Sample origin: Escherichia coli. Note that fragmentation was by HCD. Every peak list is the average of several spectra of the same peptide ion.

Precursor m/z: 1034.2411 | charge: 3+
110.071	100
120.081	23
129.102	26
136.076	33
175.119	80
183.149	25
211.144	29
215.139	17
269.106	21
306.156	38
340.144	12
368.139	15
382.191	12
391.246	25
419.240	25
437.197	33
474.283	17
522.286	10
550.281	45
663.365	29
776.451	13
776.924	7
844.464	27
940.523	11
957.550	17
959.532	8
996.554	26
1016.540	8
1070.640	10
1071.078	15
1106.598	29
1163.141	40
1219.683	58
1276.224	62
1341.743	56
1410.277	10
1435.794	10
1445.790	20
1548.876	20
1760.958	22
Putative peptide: IPAHMIIIASHRPDITTYLLGSNAAAVVR
Match confidence: 99%
Modifications: none
Calculated mass: 3099.7015 Da
Matched intensity: 91%
Source protein: Universal stress protein F (uspF, P37903)
Location: 106-134
Organism: Escherichia coli
Residues whose order the peaks leave open: S10-R12, P13-D14, T16-Y18, G21-V28
Fragment annotation:
175.12  y1
844.46  y9
957.55  y10
1070.64  y11
1435.79  y14
1548.88  y15
1760.96  y17
1071.08  y20++
1106.60  y21++
1163.14  y22++
1219.68  y23++
1276.22  y24++
1341.74  y25++
1410.28  y26++
1445.79  y27++
996.55  y28+++
211.14  b2
419.24  b4
550.28  b5
663.37  b6
776.45  b7
776.92  b14++
940.52  y10-NH3
183.15  a2
391.25  a4
522.29  a5
215.14  IT internal
269.11  HM internal
306.16  PAH internal
340.14  AHM internal
382.19  HMI internal
437.20  PAHM internal
110.07  immonium H
136.08  immonium Y